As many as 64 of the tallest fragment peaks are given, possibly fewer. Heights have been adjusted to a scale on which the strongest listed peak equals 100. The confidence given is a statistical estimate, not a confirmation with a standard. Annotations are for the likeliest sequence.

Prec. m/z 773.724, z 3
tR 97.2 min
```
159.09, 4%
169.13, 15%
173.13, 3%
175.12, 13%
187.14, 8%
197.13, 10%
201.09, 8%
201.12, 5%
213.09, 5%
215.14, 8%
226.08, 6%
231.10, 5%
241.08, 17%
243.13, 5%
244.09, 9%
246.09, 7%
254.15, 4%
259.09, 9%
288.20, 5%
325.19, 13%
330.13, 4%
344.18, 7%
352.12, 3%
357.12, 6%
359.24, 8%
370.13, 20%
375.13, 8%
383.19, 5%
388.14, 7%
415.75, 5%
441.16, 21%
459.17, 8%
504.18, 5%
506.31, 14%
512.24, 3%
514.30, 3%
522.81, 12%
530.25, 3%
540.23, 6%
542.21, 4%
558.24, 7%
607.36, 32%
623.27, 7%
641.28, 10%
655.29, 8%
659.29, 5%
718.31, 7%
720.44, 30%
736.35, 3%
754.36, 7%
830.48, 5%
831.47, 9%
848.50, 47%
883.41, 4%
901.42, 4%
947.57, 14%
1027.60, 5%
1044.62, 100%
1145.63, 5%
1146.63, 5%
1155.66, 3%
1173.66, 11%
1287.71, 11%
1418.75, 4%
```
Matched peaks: [(169.13, "internal PV-CO"), (173.13, "internal VT-CO"), (175.12, "y1"), (187.14, "internal TI-CO"), (197.13, "internal PV"), (201.09, "internal EA"), (201.12, "internal VT"), (215.14, "internal TI"), (226.08, "internal NE-H2O"), (231.10, "a2"), (241.08, "b2-H2O"), (243.13, "internal IE"), (244.09, "internal NE"), (246.09, "internal MN"), (259.09, "b2"), (288.20, "y2"), (325.19, "internal PVQ"), (330.13, "internal EEA"), (344.18, "internal TIE"), (357.12, "internal EMN-H2O"), (359.24, "y3"), (370.13, "b3-H2O"), (375.13, "internal EMN"), (388.14, "b3"), (415.75, "y7-H2O^2"), (441.16, "b4-H2O"), (459.17, "b4"), (504.18, "internal EMNE"), (506.31, "y4"), (514.30, "y9-NH3^2"), (522.81, "y9^2"), (530.25, "a5"), (540.23, "b5-H2O"), (558.24, "b5"), (607.36, "y5"), (641.28, "b6-H2O"), (659.29, "b6"), (720.44, "y6"), (754.36, "b7-H2O"), (831.47, "y7-NH3"), (848.50, "y7"), (883.41, "b8-H2O"), (901.42, "b8"), (947.57, "y8"), (1027.60, "y9-NH3"), (1044.62, "y9"), (1155.66, "y10-H2O"), (1173.66, "y10"), (1287.71, "y11"), (1418.75, "y12")]
Candidate peptides:
1. EEEAVTIEMNEPVQLTFALR	high, 99%
Monoisotopic mass: 2318.1464 Da
Intensity explained: 90%
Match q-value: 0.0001
Protein match: Proliferating cell nuclear antigen (PCNA, P12004)
Protein positions: 191-210
Protein's organism: Homo sapiens
Order taken from the database: I7-E8

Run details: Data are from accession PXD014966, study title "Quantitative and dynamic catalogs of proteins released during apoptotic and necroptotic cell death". The sample was taken from Homo sapiens. The sample: time: 3 h; method: label-free. The sample was digested using trypsin. The method of fragmentation was HCD.